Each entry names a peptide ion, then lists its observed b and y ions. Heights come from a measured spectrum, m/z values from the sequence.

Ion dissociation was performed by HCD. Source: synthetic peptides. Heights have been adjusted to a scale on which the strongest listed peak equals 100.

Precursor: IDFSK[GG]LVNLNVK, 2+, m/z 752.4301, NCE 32
1) 147.113: I = 31 "y1+"
2) 229.118: I = 42 "b2+"
3) 246.181: I = 21 "y2+"
4) 360.224: I = 33 "y3+"
5) 376.187: I = 13 "b3+"
6) 463.219: I = 8 "b4+"
7) 473.308: I = 24 "y4+"
8) 521.324: I = 14 "y8++"
9) 564.840: I = 26 "y9++"
10) 587.351: I = 68 "y5+"
11) 638.375: I = 28 "y10++"
12) 686.420: I = 88 "y6+"
13) 695.888: I = 23 "y11++"
14) 705.357: I = 18 "b5+"
15) 799.504: I = 100 "y7+"
16) 818.441: I = 16 "b6+"
17) 917.509: I = 12 "b7+"
18) 1031.552: I = 6 "b8+"
19) 1041.641: I = 35 "y8+"
20) 1128.674: I = 38 "y9+"
21) 1144.636: I = 5 "b9+"
22) 1275.742: I = 14 "y10+"
23) 1390.769: I = 9 "y11+"

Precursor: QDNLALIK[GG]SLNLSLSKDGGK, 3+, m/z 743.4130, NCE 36
1) 147.113: I = 18 "y1+"
2) 204.134: I = 9 "y2+"
3) 244.093: I = 27 "b2+"
4) 261.156: I = 40 "y3+"
5) 358.136: I = 20 "b3+"
6) 376.183: I = 37 "y4+"
7) 471.220: I = 7 "b4+"
8) 504.278: I = 27 "y5+"
9) 542.257: I = 7 "b5+"
10) 591.310: I = 62 "y6+"
11) 655.341: I = 10 "b6+"
12) 704.394: I = 33 "y7+"
13) 730.907: I = 15 "y13++"
14) 787.449: I = 13 "y14++"
15) 791.426: I = 100 "y8+"
16) 904.510: I = 43 "y9+"
17) 1018.553: I = 50 "y10+"
18) 1131.637: I = 27 "y11+"
19) 1218.669: I = 53 "y12+"
20) 1460.807: I = 10 "y13+"

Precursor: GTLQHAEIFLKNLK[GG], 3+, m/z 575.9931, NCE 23
1) 131.081: I = 8 "y1++"
2) 159.076: I = 17 "b2+"
3) 261.156: I = 79 "y1+"
4) 365.235: I = 21 "y5++"
5) 369.182: I = 21 "b7++"
6) 374.240: I = 17 "y2+"
7) 400.219: I = 4 "b4+"
8) 425.725: I = 33 "b8++"
9) 438.769: I = 50 "y6++"
10) 488.283: I = 21 "y3+"
11) 495.311: I = 17 "y7++"
12) 499.259: I = 58 "b9++"
13) 537.278: I = 8 "b5+"
14) 555.801: I = 29 "b10++"
15) 616.378: I = 100 "y4+"
16) 619.848: I = 4 "b11++"
17) 663.880: I = 25 "y10++"
18) 676.870: I = 21 "b12++"
19) 727.909: I = 21 "y11++"
20) 729.462: I = 96 "y5+"
21) 733.412: I = 92 "b13++"
22) 737.358: I = 75 "b7+"
23) 784.451: I = 63 "y12++"
24) 834.975: I = 12 "y13++"
25) 850.442: I = 100 "b8+"
26) 876.530: I = 75 "y6+"
27) 989.614: I = 8 "y7+"
28) 997.510: I = 46 "b9+"
29) 1110.594: I = 12 "b10+"